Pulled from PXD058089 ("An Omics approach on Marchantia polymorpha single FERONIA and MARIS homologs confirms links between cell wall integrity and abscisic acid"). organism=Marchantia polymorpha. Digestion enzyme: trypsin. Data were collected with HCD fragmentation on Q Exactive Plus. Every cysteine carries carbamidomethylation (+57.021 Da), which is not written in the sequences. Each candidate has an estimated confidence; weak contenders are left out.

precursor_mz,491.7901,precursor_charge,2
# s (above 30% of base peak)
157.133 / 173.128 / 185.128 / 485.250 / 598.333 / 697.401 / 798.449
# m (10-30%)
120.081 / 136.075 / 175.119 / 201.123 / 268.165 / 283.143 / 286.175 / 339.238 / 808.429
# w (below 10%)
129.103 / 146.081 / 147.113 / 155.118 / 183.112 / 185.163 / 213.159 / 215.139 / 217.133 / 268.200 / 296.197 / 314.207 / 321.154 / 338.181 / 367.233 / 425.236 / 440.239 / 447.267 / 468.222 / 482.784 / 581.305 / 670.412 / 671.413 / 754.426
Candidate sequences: {"ALTVLFYR": "99%"}
PTMs: none; Calculated mass: 981.5648 Da; Precursor error: +0.9 ppm; Explained intensity: 88%; Residues whose order the peaks leave open: A1-L2
Peak labels:
  175.119 y1
  338.181 y2
  485.250 y3
  598.333 y4
  697.401 y5
  798.449 y6
  185.128 b2
  286.175 b3
  321.154 y2-NH3
  468.222 y3-NH3
  581.305 y4-NH3
  447.267 y7-H2O++
  268.165 b3-H2O
  367.233 b4-H2O
  157.133 a2
  482.784 p-H2O++
  173.128 internal TV-CO
  183.112 internal TV-H2O
  185.163 internal VL-CO
  201.123 internal TV
  213.159 internal VL
  215.139 internal LT
  296.197 internal LTV-H2O
  314.207 internal LTV
  120.081 Imm-F
  136.075 Imm-Y